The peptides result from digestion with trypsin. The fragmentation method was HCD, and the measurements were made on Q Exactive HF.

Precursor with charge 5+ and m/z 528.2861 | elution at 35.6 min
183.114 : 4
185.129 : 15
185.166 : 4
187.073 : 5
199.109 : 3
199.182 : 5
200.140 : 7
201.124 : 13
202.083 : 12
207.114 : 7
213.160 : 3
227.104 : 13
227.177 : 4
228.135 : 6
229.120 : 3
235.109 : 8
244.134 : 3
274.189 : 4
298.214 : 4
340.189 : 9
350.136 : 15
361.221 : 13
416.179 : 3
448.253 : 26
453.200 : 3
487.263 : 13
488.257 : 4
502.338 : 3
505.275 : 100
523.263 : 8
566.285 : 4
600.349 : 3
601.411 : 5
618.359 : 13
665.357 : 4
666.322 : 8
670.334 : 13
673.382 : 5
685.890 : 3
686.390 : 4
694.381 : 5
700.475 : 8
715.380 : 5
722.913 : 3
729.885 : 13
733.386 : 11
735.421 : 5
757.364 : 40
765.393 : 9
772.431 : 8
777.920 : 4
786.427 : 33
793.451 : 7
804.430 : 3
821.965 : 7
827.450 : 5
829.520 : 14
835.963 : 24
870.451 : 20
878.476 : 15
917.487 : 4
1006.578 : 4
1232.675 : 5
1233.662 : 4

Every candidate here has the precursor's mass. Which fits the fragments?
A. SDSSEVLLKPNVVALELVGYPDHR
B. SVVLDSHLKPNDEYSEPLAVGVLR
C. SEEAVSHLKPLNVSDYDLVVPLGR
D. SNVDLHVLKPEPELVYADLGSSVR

D: SNVDLHVLKPEPELVYADLGSSVR. The counts of b and y ions that match are 0 for A, 0 for B, 1 for C and 18 for D.

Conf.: secure
Ion assignments:
- 185.166: int. VL-CO
- 187.073: int. AD
- 199.109: int. PE-CO
- 201.124: int. DL-CO
- 202.083: b2
- 207.114: int. YA-CO
- 213.160: int. VL
- 227.104: int. PE
- 229.120: int. DL
- 235.109: int. YA
- 244.134: y5-H2O 2+
- 274.189: y2
- 340.189: int. PEL
- 350.136: int. YAD
- 361.221: y3
- 416.179: b4
- 448.253: y4
- 453.200: int. PEPE
- 487.263: y5-H2O
- 505.275: y5
- 566.285: int. PEPEL
- 600.349: y6-H2O
- 618.359: y6
- 665.357: int. PEPELV
- 666.322: b6
- 715.380: y7-H2O
- 729.885: b13 2+
- 733.386: y7
- 765.393: b7
- 777.920: b14-NH3 2+
- 786.427: b14 2+
- 804.430: y8
- 827.450: b15-NH3 2+
- 835.963: b15 2+
- 878.476: b8
- 917.487: b16 2+
- 1006.578: b9
- 1232.675: b11